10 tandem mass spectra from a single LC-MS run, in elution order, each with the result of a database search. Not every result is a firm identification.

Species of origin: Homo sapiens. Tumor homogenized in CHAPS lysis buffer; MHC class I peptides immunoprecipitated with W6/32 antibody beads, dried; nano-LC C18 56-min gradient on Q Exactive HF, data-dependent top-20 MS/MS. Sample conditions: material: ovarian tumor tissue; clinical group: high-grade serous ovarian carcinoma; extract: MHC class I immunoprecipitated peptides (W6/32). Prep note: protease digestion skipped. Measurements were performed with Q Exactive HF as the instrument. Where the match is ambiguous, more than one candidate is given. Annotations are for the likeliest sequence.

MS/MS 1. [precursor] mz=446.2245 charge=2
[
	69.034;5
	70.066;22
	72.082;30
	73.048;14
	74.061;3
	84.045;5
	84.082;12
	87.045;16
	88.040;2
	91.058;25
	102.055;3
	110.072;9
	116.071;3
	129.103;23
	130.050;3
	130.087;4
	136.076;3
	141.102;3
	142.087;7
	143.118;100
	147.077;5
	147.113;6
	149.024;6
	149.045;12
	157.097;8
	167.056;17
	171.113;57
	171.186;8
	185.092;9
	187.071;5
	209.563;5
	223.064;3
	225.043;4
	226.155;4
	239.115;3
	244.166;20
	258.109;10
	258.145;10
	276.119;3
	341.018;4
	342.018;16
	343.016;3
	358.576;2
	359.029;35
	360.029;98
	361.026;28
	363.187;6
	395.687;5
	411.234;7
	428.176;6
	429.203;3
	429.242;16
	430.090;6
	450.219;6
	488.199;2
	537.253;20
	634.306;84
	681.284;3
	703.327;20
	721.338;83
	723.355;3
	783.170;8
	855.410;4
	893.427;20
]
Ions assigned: y1 +K 147.113 | y3 +SE 363.187 | y4 +S 450.219 | y5 +S 537.253 | y6 +P 634.306 | y7 +S 721.338 | b2 +AV 171.113 | b3 +S 258.145 | y1-18 129.103 | y1-17 130.087 | y7-18 703.327 | a2 143.118 | int(SP-28) 157.097 | int(SP) 185.092 | int(PSSSE) 488.199 | Imm-P 70.066 | Imm-V 72.082 | Imm-E-18 84.045 | Imm-K-17 84.082 | Imm-E 102.055
Leading candidate: AVSPSSSEK (firm)
Monoisotopic mass: 890.4345 Da
Bonds covered: 6 of 8
Organism: Homo sapiens
Observed mass: 890.434 Da
Residues the ladder does not order: A1-V2, S7-E8

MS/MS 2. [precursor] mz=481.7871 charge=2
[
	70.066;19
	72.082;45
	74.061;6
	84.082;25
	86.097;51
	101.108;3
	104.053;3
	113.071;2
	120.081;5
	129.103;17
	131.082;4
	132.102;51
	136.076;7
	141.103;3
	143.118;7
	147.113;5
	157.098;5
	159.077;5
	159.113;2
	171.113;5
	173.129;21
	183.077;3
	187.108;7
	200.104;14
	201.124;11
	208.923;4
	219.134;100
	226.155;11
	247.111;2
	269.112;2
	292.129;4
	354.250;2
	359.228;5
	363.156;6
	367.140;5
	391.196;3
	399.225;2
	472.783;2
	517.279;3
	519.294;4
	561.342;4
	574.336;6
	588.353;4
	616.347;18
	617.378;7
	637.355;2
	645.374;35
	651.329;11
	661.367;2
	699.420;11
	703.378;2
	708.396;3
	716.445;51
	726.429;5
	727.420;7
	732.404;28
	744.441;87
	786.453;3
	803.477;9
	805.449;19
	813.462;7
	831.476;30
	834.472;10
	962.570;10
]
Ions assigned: y1 +L 132.102 | y2 +S 219.134 | y8 834.472 | b2 +KP 226.155 | b3 +K 354.250 | b5 +GY 574.336 | b6 +A 645.374 | b7 +V 744.441 | b8 +S 831.476 | y2-18 201.124 | b7-18 726.429 | b7-17 727.420 | b8-18 813.462 | a1 101.108 | a6 617.378 | a7 716.445 | a8 803.477 | parent-18^2+ 472.783 | parent 962.570 | int(AV-28) 143.118 | int(VS-28) 159.113 | int(AV) 171.113 | int(VS) 187.108 | int(GYA) 292.129 | int(GYAV) 391.196 | int(PKGYA) 517.279 | int(PKGYAV) 616.347 | Imm-P 70.066 | Imm-V 72.082 | Imm-K-17 84.082 | Imm-L/I 86.097 | Imm-Y 136.076
Leading candidate: KPKGYAVSL (firm)
Monoisotopic mass: 961.5597 Da
Bonds covered: 7 of 8
Organism: Homo sapiens
Observed mass: 961.560 Da
Residues the ladder does not order: G4-Y5

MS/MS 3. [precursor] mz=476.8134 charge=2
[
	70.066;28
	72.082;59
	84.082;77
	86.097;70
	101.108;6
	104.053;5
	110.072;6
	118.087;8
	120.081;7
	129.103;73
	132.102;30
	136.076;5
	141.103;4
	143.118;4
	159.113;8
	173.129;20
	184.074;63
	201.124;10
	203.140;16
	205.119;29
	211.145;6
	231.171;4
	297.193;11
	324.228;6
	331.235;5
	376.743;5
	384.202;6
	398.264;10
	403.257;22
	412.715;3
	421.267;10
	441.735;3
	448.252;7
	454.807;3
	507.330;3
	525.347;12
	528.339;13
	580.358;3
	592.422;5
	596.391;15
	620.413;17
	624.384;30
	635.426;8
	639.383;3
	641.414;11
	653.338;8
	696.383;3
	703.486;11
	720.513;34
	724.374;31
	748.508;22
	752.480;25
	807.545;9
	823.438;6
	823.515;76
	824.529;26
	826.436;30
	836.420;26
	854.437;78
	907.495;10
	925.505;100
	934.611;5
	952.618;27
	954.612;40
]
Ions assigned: y1 +V 118.087 | y2 +S 205.119 | y5 +PLI 528.339 | y8 +PAK 824.529 | b3 +KPA 297.193 | b6 +KPL 635.426 | b7 +I 748.508 | a1 101.108 | a7 720.513 | parent 952.618 | int(PLI) 324.228 | int(PAKPL) 507.330 | int(PAKPLI) 620.413 | Imm-P 70.066 | Imm-V 72.082 | Imm-K-17 84.082 | Imm-L/I 86.097
Leading candidate: KPAKPLISV (firm)
Monoisotopic mass: 951.6117 Da
Bonds covered: 6 of 8
Organism: Homo sapiens
Observed mass: 951.612 Da
Residues the ladder does not order: P2-A3, P5-L6

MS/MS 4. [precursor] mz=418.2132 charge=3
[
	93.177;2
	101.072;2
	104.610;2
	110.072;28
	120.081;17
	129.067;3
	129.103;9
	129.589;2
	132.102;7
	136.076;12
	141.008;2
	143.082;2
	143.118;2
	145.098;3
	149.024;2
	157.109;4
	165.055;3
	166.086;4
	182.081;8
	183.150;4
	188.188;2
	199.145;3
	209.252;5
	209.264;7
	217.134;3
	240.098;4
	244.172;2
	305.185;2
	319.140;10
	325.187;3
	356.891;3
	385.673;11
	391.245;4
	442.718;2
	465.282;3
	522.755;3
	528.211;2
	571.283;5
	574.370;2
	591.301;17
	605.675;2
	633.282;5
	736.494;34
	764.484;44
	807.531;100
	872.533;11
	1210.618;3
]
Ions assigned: y1 +Y 182.081 | y2 +H 319.140 | y4 +WQ 633.282 | y5^2+ +H 385.673 | b2-17 240.098 | b4-18 465.282 | a1 101.072 | Imm-H 110.072 | Imm-Y 136.076
Leading candidate: QQILHWQHY (firm)
Monoisotopic mass: 1251.6149 Da
Bonds covered: 4 of 8
Organism: Homo sapiens
Observed mass: 1251.618 Da
Residues the ladder does not order: Q1-L4, W6-Q7

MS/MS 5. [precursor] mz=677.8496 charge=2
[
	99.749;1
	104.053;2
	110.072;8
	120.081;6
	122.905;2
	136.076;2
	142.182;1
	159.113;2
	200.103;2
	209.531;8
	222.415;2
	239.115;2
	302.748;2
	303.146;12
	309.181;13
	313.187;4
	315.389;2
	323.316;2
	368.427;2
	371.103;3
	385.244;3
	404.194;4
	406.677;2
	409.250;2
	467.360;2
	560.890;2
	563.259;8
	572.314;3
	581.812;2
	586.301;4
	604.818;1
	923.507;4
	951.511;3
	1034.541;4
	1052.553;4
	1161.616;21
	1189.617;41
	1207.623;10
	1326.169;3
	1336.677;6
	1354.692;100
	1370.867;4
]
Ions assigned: y2 +HF 303.146 | y3 +T 404.194 | b4 563.259 | b7 +KFL 951.511 | b8 +T 1052.553 | b9 +H 1189.617 | b8-18 1034.541 | b9-18^2+ 586.301 | a7 923.507 | a9 1161.616 | parent 1354.692 | Imm-H 110.072 | Imm-F 120.081 | Imm-Y 136.076
Leading candidate: RQYDKFLTHF (good)
Monoisotopic mass: 1353.6830 Da
Bonds covered: 4 of 9
Organism: Homo sapiens
Observed mass: 1353.685 Da
Residues the ladder does not order: R1-D4, K5-L7

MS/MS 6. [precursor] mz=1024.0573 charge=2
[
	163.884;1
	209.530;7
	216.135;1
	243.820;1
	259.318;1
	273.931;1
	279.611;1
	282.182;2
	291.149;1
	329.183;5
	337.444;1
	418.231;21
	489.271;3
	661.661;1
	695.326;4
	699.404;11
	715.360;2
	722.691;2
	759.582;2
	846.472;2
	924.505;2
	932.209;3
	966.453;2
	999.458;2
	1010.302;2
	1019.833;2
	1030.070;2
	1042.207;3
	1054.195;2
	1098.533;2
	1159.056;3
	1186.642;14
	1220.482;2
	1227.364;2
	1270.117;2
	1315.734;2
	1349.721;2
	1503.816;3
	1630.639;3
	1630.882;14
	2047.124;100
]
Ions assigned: y4 418.231 | y5 +A 489.271 | y7 +PL 699.404 | y8 +F 846.472 | y12 1186.642 | y2-18 216.135 | b3-18 282.182 | b8-18 715.360
Leading candidate: VTVSSASTKGPSVFPLAPSSK (good)
Monoisotopic mass: 2046.0997 Da
Bonds covered: 5 of 20
Organism: Homo sapiens
Observed mass: 2046.100 Da
Residues the ladder does not order: V1-K9, G10-V13, P15-L16, P18-K21

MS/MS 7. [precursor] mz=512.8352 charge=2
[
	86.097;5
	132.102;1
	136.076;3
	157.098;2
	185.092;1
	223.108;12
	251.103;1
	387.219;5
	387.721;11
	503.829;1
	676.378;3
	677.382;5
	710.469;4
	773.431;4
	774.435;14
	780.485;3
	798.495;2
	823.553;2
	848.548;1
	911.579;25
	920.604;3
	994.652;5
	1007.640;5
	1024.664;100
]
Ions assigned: y1 +L 132.102 | y8 911.579 | b7 780.485 | y6-17 710.469 | parent-18^2+ 503.829 | parent 1024.664 | Imm-L/I 86.097
Leading candidate: LPSRVARLL (good)
Monoisotopic mass: 1023.6553 Da
Bonds covered: 3 of 8
Organism: Homo sapiens
Observed mass: 1023.656 Da
Residues the ladder does not order: P2-R7

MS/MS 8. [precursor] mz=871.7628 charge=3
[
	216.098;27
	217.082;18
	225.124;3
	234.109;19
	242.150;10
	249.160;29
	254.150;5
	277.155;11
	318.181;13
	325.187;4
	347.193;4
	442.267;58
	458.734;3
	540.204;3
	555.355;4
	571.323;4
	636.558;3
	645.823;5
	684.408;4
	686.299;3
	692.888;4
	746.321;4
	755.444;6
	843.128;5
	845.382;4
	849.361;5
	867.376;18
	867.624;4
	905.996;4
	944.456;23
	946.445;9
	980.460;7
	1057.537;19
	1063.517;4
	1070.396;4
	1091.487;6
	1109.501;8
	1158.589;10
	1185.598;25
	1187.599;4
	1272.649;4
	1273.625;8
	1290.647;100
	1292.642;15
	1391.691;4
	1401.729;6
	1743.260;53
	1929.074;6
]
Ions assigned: y2 +QS 234.109 | y3 +I 347.193 | y11 1290.647 | y11^2+ 645.823 | y12 +T 1391.691 | b2 +LY 277.155 | b8 867.376 | b9 +I 980.460 | b10 +E 1109.501 | y2-18 216.098 | y2-17 217.082 | y11-17 1273.625 | b8-18 849.361 | b10-18 1091.487 | a2 249.160 | int(IQ) 242.150
Leading candidate: LYSSSDDVIELTPSNFNREVIQS (good)
Monoisotopic mass: 2612.2606 Da
Bonds covered: 8 of 22
Organism: Homo sapiens
Observed mass: 2612.267 Da
Residues the ladder does not order: L1-Y2, S3-V8, P13-V20, Q22-S23

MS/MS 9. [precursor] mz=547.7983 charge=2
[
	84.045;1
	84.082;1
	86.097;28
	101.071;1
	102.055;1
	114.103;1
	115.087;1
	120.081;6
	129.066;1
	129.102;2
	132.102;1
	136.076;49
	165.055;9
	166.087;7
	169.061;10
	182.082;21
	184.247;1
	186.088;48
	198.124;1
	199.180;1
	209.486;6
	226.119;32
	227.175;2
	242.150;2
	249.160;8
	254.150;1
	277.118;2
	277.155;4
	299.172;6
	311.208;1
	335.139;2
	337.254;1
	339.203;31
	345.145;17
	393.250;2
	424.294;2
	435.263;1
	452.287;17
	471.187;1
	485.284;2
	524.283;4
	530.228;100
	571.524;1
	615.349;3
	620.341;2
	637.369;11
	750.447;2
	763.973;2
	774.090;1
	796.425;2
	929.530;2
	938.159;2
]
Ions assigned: y1 +Y 182.082 | y2 +Y 345.145 | y6 796.425 | b2 +GQ 186.088 | b3 +I 299.172 | b5 +PQ 524.283 | b6 +I 637.369 | b7 +L 750.447 | b2-17 169.061 | b6-17 620.341 | int(PQ-28) 198.124 | int(IL-28) 199.180 | int(PQ) 226.119 | int(IL) 227.175 | int(QI) 242.150 | int(LY-28) 249.160 | int(LY) 277.155 | int(QIP) 339.203 | int(IPQI) 452.287 | int(PQILY) 615.349 | Imm-Q-17 84.045 | Imm-L/I 86.097 | Imm-Q 101.071 | Imm-Y 136.076
Leading candidate: GQIPQILYY (firm)
Monoisotopic mass: 1093.5808 Da
Bonds covered: 6 of 8
Organism: Homo sapiens
Observed mass: 1093.582 Da
Residues the ladder does not order: G1-Q2, P4-Q5

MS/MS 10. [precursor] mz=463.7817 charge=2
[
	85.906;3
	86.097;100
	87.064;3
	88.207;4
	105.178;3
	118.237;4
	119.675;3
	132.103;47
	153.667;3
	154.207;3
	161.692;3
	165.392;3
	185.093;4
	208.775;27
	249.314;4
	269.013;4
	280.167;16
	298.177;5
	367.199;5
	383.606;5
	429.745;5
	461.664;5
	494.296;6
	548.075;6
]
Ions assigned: y1 +L 132.103 | b2 +SP 185.093 | b3 +L 298.177 | b5 +PV 494.296 | b3-18 280.167 | Imm-L/I 86.097
Leading candidate: SPLPVTSLL (tentative) or SPLPVTSLI (tentative)
Mass alone cannot separate the I and L versions.
Observed mass: 925.549 Da